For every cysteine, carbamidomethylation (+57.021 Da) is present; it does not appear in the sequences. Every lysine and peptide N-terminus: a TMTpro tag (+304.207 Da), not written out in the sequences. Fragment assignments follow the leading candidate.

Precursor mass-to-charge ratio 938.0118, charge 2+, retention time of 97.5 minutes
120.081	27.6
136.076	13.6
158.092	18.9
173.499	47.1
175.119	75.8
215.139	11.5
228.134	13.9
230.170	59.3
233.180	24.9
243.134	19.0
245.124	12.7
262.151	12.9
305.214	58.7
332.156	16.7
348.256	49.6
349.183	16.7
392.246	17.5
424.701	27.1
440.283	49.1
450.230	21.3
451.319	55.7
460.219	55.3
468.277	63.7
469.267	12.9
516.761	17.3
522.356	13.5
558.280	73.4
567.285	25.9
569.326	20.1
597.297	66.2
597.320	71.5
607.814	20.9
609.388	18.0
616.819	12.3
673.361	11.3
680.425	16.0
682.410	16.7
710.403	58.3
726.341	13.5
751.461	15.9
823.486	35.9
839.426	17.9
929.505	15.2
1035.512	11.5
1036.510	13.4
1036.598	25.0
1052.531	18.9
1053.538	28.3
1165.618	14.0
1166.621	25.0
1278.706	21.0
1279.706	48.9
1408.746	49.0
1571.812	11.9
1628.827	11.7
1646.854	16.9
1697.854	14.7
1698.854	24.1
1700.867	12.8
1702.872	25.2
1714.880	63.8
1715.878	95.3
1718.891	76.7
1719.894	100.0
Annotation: 175.119 [y1 +R]; 262.151 [y2 +S]; 349.183 [y3 +S]; 450.230 [y4 +T]; 597.297 [y5 +F]; 726.341 [y6 +E]; 839.426 [y7 +L]; 1052.531 [y9 +NV]; 1165.618 [y10 +L]; 468.277 [b1 +Y]; 597.320 [b2 +E]; 710.403 [b3 +L]; 823.486 [b4 +L]; 1036.598 [b6 +NV]; 158.092 [y1-NH3]; 245.124 [y2-NH3]; 332.156 [y3-NH3]; 1035.512 [y9-NH3]; 440.283 [a1]; 569.326 [a2]; 682.410 [a3]; 929.505 [precursor-NH3 2+]; 120.081 [imm F]; 136.076 [imm Y]; 305.214 [cleaved tag]; 1036.510 [y9-NH3 M+1]
Matches:
1. YELLNVLEFTSSR - secure
Modifications: only the fixed ones | Calculated mass: 1874.0110 Da | Bonds covered: 11 of 12 | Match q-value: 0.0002 | Order not fixed by the main ion series: N5-V6

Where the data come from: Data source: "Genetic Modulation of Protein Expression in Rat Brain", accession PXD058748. Organism(s): Rattus norvegicus. Conditions of this sample: material: whole brain. The enzyme used for digestion was trypsin. Mass spectrometer: Orbitrap Fusion. Fragmentation method: HCD.